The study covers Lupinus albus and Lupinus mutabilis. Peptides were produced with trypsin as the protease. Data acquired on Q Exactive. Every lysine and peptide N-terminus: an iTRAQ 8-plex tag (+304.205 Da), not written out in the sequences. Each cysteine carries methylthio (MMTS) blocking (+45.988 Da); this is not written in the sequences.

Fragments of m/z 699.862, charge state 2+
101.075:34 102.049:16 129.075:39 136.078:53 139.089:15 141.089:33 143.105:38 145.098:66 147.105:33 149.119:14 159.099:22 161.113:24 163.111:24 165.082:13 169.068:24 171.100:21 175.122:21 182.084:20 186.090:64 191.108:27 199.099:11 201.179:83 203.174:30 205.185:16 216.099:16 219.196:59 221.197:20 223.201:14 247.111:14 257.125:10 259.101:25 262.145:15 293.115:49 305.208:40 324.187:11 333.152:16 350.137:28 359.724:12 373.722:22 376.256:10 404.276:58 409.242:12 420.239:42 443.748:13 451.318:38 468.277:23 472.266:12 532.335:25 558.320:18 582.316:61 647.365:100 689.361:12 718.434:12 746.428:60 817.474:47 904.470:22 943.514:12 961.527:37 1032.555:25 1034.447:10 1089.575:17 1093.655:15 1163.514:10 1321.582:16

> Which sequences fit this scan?
VQDVASGAGQY [99%]

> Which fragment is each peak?
ion	m/z
b3	647.37
b4	746.43
b1	404.28
Y immonium	136.08
y2-NH3	293.12
b5	817.47
intact tag	305.21
b7	961.53
y3-NH3	350.14
b8	1032.56
b2	532.34
y1	182.08
b9	1089.58
b7-H2O	943.51
a4	718.43

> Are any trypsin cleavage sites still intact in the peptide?
No missed sites.

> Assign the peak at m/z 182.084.
At m/z 182.084: y1, corresponding to the last residue (Y), charge 1+.